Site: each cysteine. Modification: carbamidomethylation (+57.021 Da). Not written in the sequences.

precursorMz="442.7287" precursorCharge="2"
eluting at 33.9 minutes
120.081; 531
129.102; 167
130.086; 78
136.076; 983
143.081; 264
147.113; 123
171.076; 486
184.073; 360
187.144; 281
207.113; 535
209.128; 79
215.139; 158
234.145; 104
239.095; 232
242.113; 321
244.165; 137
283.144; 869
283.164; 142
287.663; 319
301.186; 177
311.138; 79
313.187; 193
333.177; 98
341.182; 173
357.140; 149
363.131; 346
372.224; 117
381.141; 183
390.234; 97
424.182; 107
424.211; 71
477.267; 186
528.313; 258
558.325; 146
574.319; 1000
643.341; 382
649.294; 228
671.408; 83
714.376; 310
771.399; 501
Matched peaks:
147.113 y1
234.145 y2
390.234 y4
477.267 y5
574.319 y6
287.663 y6++
311.138 b2
129.102 y1-H2O
130.086 y1-NH3
372.224 y4-H2O
283.144 a2
242.113 internal PSG
341.182 internal PSGV
120.081 imm(F)
136.076 imm(Y)
Candidate sequences:
#1 YFPSGVSK, high, 99%
Molecular formula: C42H61N9O12
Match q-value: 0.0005
Measured neutral mass: 883.443 Da
Stretches of unproven order: Y1-F2, G5-V6

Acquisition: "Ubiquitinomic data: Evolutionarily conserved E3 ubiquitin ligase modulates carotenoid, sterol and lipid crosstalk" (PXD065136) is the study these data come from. The specimen is from Phaffia rhodozyma. Experimental condition: strain: CBS 6938; material: cells; time: 12 h culture; extract: K-ε-GG ubiquitin remnant peptide enrichment. Proteins were subjected to digestion with trypsin. Mass spectrometer: Q Exactive HF-X. Fragmentation method: HCD.